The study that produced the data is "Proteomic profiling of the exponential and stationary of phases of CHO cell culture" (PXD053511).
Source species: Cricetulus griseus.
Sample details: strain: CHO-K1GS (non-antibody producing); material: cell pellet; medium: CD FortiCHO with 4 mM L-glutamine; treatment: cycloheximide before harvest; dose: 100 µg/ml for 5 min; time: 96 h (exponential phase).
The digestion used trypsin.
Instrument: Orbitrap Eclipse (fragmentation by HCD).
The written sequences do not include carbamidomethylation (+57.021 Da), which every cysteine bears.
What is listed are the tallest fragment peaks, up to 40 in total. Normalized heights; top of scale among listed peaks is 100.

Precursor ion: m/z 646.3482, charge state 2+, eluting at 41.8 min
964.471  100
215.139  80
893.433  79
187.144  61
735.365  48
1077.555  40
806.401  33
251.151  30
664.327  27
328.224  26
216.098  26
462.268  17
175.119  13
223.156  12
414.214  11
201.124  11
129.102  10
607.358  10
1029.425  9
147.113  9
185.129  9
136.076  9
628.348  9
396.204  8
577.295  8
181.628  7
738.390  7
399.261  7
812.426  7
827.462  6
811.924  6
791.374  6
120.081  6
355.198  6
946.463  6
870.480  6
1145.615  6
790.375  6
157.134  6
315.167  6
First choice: TLIASAASDSTVR (confidence 0.99)
Mods: none
Molecular formula: C53H94N16O21
Error: +3.0 ppm
Cleavages seen: 9 of 12
Neutral mass: 1290.682 Da
Peak labels:
| m/z | ion |
|---|---|
| 964.471 | y10 |
| 215.139 | b2 |
| 893.433 | y9 |
| 187.144 | a2 |
| 735.365 | y7 |
| 1077.555 | y11 |
| 806.401 | y8 |
| 664.327 | y6 |
| 328.224 | b3 |
| 462.268 | y4 |
| 175.119 | y1 |
| 201.124 | internal TV |
| 185.129 | internal IA |
| 577.295 | y5 |
| 399.261 | b4 |
| 946.463 | y10-H2O |
| 157.134 | internal IA-CO |